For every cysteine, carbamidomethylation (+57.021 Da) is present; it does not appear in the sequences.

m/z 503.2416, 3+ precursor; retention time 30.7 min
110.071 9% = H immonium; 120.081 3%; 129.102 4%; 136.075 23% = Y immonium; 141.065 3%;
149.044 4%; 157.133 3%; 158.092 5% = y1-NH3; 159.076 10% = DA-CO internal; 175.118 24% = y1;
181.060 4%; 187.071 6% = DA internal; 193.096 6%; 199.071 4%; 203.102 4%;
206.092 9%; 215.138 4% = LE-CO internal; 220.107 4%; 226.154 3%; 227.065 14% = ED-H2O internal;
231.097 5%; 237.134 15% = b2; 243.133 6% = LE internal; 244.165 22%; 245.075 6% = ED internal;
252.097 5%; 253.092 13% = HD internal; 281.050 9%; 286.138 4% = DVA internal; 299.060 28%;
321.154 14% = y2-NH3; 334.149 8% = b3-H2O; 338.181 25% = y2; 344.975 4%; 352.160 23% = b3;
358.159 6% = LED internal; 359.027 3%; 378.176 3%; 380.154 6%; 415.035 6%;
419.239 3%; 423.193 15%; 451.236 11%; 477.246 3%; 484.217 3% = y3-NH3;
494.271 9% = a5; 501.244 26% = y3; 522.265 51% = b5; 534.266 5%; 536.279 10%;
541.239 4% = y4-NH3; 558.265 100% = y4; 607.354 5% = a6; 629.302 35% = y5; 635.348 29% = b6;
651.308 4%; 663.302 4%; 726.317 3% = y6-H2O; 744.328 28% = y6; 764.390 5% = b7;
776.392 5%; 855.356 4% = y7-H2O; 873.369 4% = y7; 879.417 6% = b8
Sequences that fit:
1) VHDVALEDAGYYR | 99%
Mods: none
Formula: C67H98N18O22
Calculated monoisotopic mass: 1506.7103 Da
Cleavages seen: 10 of 12
Protein match: Interleukin-1 receptor type 2 (IL1R2, P27930)
Location: 194-206
Measured neutral mass: 1506.703 Da

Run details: This sample is of Homo sapiens origin. The data were collected using HCD fragmentation.